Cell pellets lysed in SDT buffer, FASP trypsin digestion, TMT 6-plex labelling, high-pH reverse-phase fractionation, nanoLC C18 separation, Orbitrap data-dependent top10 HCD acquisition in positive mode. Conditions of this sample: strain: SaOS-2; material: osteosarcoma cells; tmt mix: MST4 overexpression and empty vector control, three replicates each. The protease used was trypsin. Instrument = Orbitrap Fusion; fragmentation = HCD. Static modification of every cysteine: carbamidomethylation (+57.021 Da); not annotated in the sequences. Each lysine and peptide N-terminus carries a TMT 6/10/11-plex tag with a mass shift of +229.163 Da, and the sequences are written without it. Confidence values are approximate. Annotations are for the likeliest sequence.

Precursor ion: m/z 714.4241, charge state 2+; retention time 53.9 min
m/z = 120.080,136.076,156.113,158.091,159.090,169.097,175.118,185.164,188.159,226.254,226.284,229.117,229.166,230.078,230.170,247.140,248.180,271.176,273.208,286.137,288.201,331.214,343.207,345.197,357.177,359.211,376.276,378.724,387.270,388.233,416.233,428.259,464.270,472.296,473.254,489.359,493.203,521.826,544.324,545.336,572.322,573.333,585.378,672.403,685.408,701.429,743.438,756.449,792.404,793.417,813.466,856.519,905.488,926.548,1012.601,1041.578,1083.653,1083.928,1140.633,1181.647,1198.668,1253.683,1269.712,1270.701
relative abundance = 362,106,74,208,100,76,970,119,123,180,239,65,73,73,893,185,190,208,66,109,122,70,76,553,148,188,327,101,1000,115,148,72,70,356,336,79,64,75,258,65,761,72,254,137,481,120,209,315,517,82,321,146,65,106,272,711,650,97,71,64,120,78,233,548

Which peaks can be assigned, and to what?
y1 +R (175.118); y2 +L (288.201); y3 +V (387.270); y6 +GLN(+0.98) (672.403); y7 +A (743.438); y8 +I (856.519); y10 +GV (1012.601); y11 +A (1083.653); b1 +D (345.197); b2 +A (416.233); b3 +G (473.254); b4 +V (572.322); b5 +I (685.408); b6 +A (756.449); b7 +G (813.466); b8 +L (926.548); b9 +N(+0.98) (1041.578); b10 +V (1140.633); y1-NH3 (158.091); y2-NH3 (271.176); a2 (388.233); a4 (544.324); int. LN(+0.98) (229.117); int. GLN(+0.98) (286.137); int. AGLN(+0.98) (357.177); cleaved tag (230.170)

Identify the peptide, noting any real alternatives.
DAGVIAGLN(+0.98)VLR
Probability: 99%

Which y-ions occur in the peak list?
y1, y2, y3, y6, y7, y8, y10 and y11.

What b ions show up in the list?
b1, b2, b3, b4, b5, b6, b7, b8, b9 and b10.

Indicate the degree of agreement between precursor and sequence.
Computed m/z 714.4246, giving -0.7 ppm error.